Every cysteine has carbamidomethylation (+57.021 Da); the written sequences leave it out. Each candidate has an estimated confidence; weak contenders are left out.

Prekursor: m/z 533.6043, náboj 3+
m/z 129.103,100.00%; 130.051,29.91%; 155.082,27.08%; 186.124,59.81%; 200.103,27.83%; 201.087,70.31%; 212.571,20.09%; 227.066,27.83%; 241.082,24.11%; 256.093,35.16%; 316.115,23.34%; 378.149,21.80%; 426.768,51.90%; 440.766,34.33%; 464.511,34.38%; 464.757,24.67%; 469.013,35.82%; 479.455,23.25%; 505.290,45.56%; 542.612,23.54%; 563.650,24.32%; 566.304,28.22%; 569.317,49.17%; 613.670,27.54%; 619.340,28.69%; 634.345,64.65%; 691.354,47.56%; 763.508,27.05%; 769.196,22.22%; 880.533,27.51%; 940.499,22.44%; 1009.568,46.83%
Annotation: 186.124 -> b2 +GK | 880.533 -> b8 | 440.766 -> b8^2 | 1009.568 -> b9 +E | 505.290 -> b9^2 | 569.317 -> b10^2 +Q | 691.354 -> b12^2 +ED | 200.103 -> y2-H2O | 201.087 -> y2-NH3 | 316.115 -> y3-NH3
Peptide matches:
* GKIKQEPVEQEDQA - high
Calculated monoisotopic mass: 1597.7948 Da | Mass error: -2.3 ppm | Intensity explained: 37% | Backbone bonds with an ion: 5 of 13 | Organism: Trichoplusia ni | Observed mass: 1597.791 Da | Order not fixed by the main ion series: G1-K2, I3-V8, E11-D12, Q13-A14

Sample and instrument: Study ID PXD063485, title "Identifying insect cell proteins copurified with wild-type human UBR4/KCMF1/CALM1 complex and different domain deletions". The specimen is from Trichoplusia ni. Recorded for this sample: strain: High Five cells; material: purified recombinant human UBR4/KCMF1/CALM1 complex with copurified insect proteins; extract: HisTrap affinity and size-exclusion purification. Cleavage enzyme: Asp-N. Fragmentation: HCD; instrument: Orbitrap Exploris 480.